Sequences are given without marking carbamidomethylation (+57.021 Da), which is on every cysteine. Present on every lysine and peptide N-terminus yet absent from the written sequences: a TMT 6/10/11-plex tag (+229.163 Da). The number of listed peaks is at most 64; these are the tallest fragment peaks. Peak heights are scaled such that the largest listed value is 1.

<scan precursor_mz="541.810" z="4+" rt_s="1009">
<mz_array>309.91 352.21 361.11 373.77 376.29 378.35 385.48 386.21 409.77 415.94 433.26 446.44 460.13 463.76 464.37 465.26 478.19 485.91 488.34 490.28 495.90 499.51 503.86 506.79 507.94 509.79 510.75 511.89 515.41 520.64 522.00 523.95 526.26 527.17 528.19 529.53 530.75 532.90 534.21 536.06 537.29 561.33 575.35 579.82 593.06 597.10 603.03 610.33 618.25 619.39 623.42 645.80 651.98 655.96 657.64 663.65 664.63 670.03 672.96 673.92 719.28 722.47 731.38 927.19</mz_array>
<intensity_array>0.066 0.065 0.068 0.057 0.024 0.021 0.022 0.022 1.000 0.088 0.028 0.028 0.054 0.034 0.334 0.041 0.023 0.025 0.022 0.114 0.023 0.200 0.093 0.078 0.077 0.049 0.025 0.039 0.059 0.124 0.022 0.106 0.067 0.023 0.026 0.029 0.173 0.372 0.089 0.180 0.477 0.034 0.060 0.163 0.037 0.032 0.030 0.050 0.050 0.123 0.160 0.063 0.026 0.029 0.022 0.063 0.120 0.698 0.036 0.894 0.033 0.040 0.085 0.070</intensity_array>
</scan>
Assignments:
y1 376.29
y4^2 464.37
y7^2 579.82
y8^2 623.42
y9^2 673.92
y10^2 731.38
b1 386.21
b5^2 409.77
b7^2 503.86
b10^2 619.39
y3^2 or y8^3 415.94
precursor-18^4 537.29
Matches:
1. RTSEDTSSGSPPKK (confidence 99%)
Modifications: only the fixed ones
Formula: C83[13C]12H161N22[15N]3O31
Calculated mass: 2163.2104 Da
Share of listed intensity explained: 47%
Bonds covered: 7 of 13
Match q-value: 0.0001
Protein: Apoptosis inhibitor 5 (Api5, O35841)
Organism: Mus musculus
Measured neutral mass: 2163.211 Da
Order not fixed by the main ion series: T2-E4, S8-S10, P11-K13

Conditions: Sample: Mus musculus. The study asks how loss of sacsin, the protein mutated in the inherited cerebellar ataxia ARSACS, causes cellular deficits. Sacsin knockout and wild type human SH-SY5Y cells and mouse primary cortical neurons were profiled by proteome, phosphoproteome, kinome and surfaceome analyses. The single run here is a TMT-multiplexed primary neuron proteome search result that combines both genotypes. Cleaved with trypsin. Fragmentation by CID. Fragment masses are of low resolution, good to about 0.5 m/z.